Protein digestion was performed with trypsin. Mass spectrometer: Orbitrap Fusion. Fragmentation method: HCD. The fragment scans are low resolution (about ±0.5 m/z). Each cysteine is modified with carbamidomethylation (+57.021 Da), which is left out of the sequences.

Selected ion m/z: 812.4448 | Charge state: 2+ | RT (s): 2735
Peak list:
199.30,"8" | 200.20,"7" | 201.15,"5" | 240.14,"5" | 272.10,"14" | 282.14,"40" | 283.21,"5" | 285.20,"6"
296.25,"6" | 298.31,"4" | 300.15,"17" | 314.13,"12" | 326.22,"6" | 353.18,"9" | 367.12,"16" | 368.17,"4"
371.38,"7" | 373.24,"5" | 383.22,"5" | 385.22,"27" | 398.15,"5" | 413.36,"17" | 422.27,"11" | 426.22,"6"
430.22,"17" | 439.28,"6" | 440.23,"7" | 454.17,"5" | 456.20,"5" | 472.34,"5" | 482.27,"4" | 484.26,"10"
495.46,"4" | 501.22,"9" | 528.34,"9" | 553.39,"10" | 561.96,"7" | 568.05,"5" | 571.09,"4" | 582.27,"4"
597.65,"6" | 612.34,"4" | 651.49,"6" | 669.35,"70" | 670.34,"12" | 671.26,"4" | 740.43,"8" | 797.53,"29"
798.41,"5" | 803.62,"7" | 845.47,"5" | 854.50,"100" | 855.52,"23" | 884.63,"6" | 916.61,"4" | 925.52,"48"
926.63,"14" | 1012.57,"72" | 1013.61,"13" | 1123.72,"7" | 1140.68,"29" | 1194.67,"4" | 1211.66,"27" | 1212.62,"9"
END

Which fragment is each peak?
854.50  y10
1012.57  y12
669.35  y7
925.52  y11
282.14  b3-H2O
797.53  y9
1140.68  y13
1211.66  y14
385.22  a4
855.52  y10 isotope
300.15  b3
430.22  y4
413.36  b4
272.10  y2 or a3
926.63  y11 isotope
1013.61  y12 isotope
670.34  y7 isotope
484.26  b5
1212.62  y14 isotope
501.22  y5
740.43  y8
803.62  precursor-H2O++
884.63  b10
651.49  y7-H2O
373.24  y3
798.41  y9 isotope
612.34  b6

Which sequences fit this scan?
VSLIAQSAGGAPAAGTPR (confidence 99%)

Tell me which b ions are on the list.
b3, b4, b5, b6 and b10.